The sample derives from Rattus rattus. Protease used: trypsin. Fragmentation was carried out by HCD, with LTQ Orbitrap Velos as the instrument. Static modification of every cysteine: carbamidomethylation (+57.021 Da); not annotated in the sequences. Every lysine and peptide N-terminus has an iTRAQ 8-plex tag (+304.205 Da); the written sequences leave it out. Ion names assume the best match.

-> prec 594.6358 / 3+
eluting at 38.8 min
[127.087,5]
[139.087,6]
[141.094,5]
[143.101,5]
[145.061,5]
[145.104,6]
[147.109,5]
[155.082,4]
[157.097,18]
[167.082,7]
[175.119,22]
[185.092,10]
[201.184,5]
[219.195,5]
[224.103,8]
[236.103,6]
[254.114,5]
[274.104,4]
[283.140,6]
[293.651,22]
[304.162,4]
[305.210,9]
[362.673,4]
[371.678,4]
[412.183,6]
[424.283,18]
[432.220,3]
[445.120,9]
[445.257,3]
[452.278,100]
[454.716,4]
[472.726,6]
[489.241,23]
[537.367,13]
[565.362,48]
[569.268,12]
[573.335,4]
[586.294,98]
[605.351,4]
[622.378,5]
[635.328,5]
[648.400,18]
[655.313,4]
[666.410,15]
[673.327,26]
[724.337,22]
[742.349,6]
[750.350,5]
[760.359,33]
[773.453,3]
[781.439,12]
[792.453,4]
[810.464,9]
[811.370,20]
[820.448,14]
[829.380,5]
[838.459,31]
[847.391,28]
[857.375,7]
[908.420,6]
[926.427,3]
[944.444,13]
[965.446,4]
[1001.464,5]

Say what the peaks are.
452.278: b1, 586.294: y5, 565.362: b2, 760.359: y7, 838.459: b5, 847.391: y8, 673.327: y6, 489.241: y4, 293.651: y5++, 175.119: y1, 424.283: a1, 648.400: b3-H2O, 157.097: int. PS-CO, 666.410: b3, 820.448: b5-H2O, 944.444: y9, 537.367: a2, 781.439: b4, 569.268: y5-NH3, 185.092: int. PS, 305.210: whole tag, 810.464: a5, 167.082: int. PS-H2O, 283.140: int. PGQ, 412.183: int. PGQE, 472.726: y9++, 742.349: y7-H2O, 829.380: y8-H2O, 1001.464: y10, 127.087: int. GP-CO, 304.162: y2, 655.313: y6-H2O, 155.082: int. GP, 274.104: int. TN[Deamidated]G, 371.678: y7-H2O++, 432.220: y3, 926.427: y9-H2O

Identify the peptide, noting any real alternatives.
1) FLTN[Deamidated]GPSSSPGQER (firm)